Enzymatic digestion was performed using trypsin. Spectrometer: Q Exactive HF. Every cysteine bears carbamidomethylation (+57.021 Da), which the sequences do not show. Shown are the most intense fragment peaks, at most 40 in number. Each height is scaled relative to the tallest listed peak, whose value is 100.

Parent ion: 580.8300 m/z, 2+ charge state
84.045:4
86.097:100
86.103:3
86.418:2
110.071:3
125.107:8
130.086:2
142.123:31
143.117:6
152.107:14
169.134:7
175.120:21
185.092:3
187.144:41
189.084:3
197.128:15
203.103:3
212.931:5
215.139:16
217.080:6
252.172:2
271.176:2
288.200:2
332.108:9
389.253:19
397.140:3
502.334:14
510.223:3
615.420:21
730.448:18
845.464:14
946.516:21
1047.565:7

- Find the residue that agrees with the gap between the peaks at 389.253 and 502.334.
  For a gap of 113.081, the match is leucine or isoleucine (L/I), with residue mass 113.084.

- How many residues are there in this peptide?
  The peptide has 10 residues.

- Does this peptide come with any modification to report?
  No, none to report.

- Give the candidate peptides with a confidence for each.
  LTTDDLITLR
Probability correct: 99%

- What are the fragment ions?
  {"86.097": "immonium L/I", "187.144": "a2", "946.516": "y8", "175.120": "y1", "615.420": "y5", "389.253": "y3", "730.448": "y6", "215.139": "b2", "197.128": "b2-H2O", "502.334": "y4", "845.464": "y7", "332.108": "internal TDD", "1047.565": "y9", "217.080": "internal TD", "185.092": "internal TT-H2O", "203.103": "internal TT", "271.176": "y2-NH3", "288.200": "y2"}

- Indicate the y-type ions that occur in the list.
  y1, y2, y3, y4, y5, y6, y7, y8 and y9.

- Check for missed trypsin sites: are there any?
  No site was missed.

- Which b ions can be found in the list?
  b2.